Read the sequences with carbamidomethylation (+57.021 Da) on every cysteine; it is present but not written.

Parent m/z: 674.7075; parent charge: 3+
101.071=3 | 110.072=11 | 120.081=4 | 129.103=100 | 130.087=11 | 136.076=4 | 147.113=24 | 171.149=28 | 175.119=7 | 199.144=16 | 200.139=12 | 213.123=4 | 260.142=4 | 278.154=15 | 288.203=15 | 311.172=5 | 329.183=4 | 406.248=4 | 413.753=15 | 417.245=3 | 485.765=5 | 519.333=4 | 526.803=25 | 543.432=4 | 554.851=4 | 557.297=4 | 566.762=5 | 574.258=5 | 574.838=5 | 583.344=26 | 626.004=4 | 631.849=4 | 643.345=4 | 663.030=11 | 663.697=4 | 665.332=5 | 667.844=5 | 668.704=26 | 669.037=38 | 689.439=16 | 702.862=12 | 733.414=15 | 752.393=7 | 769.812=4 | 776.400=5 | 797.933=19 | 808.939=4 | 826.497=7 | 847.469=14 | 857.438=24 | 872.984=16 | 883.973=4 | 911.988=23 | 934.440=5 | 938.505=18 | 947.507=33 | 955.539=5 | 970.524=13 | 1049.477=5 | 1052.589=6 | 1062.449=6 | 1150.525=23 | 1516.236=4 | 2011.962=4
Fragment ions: 147.113 -> y1 | 278.154 -> y2 | 406.248 -> y3 | 519.333 -> y4 | 689.439 -> y6 | 826.497 -> y7 | 413.753 -> y7(2+) | 955.539 -> y8 | 1052.589 -> y9 | 526.803 -> y9(2+) | 583.344 -> y10(2+) | 733.414 -> y13(2+) | 797.933 -> y14(2+) | 847.469 -> y15(2+) | 911.988 -> y16(2+) | 947.507 -> y17(2+) | 200.139 -> b2 | 329.183 -> b3 | 557.297 -> b5 | 857.438 -> b8 | 970.524 -> b9 | 485.765 -> b9(2+) | 702.862 -> b13(2+) | 752.393 -> b14(2+) | 808.939 -> b15(2+) | 872.984 -> b16(2+) | 938.505 -> b17(2+) | 129.103 -> y1-18 | 130.087 -> y1-17 | 260.142 -> y2-18 | 631.849 -> y11-18(2+) | 311.172 -> b3-18 | 668.704 -> prec-18(3+) | 669.037 -> prec-17(3+) | 110.072 -> imm. H
First choice: KAEVEGKDLPEHAVLKMK
Conf.: secure
Modified residues: none; Calculated mass: 2021.0979 Da; Precursor mass error: +1.3 ppm; Explained intensity: 74%; Bond coverage: 15 of 17; Species: Homo sapiens

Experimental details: The sample under study is from Homo sapiens. K562 nuclei, UV-crosslinked (0.4 J/cm2) or not; serial poly(A) capture, RNase digestion; trypsin; direct injection or SAX pH fractions (or SCX for nuclear/cytoplasmic proteomes); nanoLC C18 180 min, Q Exactive Plus, DDA top12. Sample details: strain: K562; material: nuclear fraction; extract: total protein; method: nanoLC-MS/MS Q Exactive Plus, data-dependent; fraction: unfractionated. The peptides result from digestion with trypsin. Fragmentation | HCD.